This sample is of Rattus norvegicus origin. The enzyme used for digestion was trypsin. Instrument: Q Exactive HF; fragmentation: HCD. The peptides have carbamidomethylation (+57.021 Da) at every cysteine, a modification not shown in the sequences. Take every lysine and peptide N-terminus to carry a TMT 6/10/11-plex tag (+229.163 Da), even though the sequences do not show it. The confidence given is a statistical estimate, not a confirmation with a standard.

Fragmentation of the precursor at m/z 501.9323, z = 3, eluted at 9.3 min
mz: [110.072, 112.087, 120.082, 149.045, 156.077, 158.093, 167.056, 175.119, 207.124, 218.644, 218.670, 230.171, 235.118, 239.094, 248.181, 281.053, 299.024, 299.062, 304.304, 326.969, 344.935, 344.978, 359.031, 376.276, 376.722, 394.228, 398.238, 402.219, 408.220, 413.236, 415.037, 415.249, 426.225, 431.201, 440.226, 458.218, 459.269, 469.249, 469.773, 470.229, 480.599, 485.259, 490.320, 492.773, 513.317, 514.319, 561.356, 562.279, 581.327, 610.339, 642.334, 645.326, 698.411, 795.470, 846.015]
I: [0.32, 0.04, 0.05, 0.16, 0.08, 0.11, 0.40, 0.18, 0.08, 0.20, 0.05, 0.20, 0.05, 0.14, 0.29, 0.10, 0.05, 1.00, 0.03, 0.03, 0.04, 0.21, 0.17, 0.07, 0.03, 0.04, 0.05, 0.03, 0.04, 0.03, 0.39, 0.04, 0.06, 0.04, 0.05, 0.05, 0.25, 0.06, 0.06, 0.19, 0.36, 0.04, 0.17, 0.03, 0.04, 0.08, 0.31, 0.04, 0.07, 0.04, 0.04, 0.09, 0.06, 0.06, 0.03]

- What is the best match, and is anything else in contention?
  ANM[+15.9949]M[+15.9949]PHANK (99%)

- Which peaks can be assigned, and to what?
  - 376.276: y1
- 490.320: y2
- 561.356: y3
- 698.411: y4
- 795.470: y5
- 398.238: y5^2
- 415.249: b2
- 562.279: b3
- 645.326: b4-CH4SO
- 480.599: p-CH4SO^3
- 110.072: immonium H
- 230.171: whole tag

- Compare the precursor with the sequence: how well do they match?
  From the calculated m/z, 501.9319, an error of +0.7 ppm follows.